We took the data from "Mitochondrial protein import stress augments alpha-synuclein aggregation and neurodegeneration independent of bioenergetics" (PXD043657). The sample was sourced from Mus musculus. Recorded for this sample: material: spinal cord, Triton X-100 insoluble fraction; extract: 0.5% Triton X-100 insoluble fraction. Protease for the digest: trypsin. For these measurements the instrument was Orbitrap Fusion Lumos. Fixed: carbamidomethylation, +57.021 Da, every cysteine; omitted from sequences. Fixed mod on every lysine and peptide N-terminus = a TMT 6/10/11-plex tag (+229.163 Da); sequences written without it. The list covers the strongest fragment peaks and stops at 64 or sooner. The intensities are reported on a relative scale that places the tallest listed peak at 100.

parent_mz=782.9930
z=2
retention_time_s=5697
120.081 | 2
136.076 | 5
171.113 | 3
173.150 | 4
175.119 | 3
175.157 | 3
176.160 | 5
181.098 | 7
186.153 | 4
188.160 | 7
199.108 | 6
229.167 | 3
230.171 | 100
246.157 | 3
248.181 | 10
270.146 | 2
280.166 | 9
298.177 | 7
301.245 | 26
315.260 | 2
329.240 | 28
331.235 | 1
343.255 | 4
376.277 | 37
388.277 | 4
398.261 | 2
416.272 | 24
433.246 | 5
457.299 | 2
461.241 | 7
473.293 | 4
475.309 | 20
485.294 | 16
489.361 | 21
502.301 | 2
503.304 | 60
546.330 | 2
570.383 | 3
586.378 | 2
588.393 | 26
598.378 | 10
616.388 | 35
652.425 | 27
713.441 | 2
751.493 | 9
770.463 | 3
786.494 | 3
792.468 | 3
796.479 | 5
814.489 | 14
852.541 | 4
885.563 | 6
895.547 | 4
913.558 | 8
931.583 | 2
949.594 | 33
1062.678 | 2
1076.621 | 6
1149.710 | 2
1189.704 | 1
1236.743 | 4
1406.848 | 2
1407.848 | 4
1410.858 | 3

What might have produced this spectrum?
VSSLPTVYLK - 99%

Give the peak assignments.
- y1, 376.277
- y2, 489.361
- y3, 652.425
- y4, 751.493
- y5, 852.541
- y6, 949.594
- y7, 1062.678
- y8, 1149.710
- y9, 1236.743
- b1, 329.240
- b2, 416.272
- b3, 503.304
- b4, 616.388
- b5, 713.441
- b6, 814.489
- b7, 913.558
- b8, 1076.621
- b9, 1189.704
- y6-H2O, 931.583
- b2-H2O, 398.261
- b3-H2O, 485.294
- b4-H2O, 598.378
- b6-H2O, 796.479
- b7-H2O, 895.547
- a1, 301.245
- a2, 388.277
- a4, 588.393
- a6, 786.494
- a7, 885.563
- internal PT-CO, 171.113
- internal PT-H2O, 181.098
- internal PT, 199.108
- internal SLP-H2O, 280.166
- internal SLP, 298.177
- internal PTVY, 461.241
- imm Y, 136.076
- cleaved tag, 230.171

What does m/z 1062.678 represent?
m/z 1062.678 corresponds to y7, i.e. the last 7 residues (LPTVYLK), charge 1+.

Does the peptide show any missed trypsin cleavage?
None present.